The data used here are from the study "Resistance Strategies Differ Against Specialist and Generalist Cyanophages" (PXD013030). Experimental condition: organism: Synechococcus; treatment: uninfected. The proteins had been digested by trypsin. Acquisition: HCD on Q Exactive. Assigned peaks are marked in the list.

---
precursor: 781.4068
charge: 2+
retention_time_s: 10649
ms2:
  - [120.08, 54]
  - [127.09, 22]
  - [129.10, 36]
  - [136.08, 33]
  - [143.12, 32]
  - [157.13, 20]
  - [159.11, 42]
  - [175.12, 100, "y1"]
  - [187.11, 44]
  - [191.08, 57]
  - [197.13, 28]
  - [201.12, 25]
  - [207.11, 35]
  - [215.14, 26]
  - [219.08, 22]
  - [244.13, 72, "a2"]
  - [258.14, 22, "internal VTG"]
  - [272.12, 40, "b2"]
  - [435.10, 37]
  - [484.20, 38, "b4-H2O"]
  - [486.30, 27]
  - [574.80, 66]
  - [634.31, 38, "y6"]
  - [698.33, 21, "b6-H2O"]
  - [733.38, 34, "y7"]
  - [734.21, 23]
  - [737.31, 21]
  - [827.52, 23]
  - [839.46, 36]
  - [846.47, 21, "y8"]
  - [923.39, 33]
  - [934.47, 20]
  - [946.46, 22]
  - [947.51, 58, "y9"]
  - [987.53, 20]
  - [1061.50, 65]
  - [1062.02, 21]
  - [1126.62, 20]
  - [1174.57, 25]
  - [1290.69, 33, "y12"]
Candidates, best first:
1. [+57.0215]-DVETITLVSVTGDR (0.30)
2. D[+57.0215]VETITLVSVTGDR (0.10)
These differ only in where the modification sits.